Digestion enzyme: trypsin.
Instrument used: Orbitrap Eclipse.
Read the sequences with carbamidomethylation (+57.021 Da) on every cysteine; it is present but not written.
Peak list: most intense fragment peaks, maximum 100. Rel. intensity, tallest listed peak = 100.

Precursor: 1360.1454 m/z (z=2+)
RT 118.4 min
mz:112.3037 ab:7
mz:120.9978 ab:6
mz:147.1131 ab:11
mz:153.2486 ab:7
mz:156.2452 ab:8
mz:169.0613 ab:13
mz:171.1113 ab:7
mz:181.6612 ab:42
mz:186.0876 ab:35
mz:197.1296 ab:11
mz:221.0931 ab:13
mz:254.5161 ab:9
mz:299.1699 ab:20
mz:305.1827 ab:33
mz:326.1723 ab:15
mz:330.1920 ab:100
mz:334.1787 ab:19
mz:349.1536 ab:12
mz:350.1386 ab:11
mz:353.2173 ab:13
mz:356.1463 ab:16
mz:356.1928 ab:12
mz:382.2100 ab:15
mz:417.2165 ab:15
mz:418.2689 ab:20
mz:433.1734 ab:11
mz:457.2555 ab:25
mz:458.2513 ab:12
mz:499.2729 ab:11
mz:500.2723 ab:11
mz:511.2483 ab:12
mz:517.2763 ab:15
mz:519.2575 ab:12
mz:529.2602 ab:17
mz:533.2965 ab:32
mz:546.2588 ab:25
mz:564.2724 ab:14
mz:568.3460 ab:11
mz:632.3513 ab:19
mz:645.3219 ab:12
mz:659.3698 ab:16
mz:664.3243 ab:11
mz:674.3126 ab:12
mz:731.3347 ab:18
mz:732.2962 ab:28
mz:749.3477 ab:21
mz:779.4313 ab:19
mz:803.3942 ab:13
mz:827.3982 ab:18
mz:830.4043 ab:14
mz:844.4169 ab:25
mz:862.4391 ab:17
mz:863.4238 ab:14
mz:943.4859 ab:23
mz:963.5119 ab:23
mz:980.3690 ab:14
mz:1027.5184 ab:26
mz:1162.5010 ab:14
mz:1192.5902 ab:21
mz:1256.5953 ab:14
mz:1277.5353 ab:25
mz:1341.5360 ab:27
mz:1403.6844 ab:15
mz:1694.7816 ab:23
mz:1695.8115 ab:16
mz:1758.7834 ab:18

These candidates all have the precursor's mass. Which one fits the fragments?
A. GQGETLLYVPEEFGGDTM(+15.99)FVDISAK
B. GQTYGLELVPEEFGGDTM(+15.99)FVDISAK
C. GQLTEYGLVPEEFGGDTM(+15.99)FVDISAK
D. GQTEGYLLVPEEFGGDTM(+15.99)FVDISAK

C
Ion matches (b and y): 11 for A, 12 for B, 14 for C and 12 for D.

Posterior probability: 99%
Ions assigned: y1 at 147.11, b2-NH3 at 169.06, b2 at 186.09, b3 at 299.17, y3 at 305.18, int. VPE at 326.17, int. YGL at 334.18, int. PEE at 356.15, b4-H2O at 382.21, y4 at 418.27, b5-H2O at 511.25, b5 at 529.26, y5 at 533.30, y6 at 632.35, b6-H2O at 674.31, b7-H2O at 731.33, b7 at 749.35, y7 at 779.43, b8-H2O at 844.42, b8 at 862.44, b9-H2O at 943.49, y9-CH4SO at 963.51, y9 at 1027.52, y12-CH4SO at 1192.59, y12 at 1256.60, y16 at 1758.78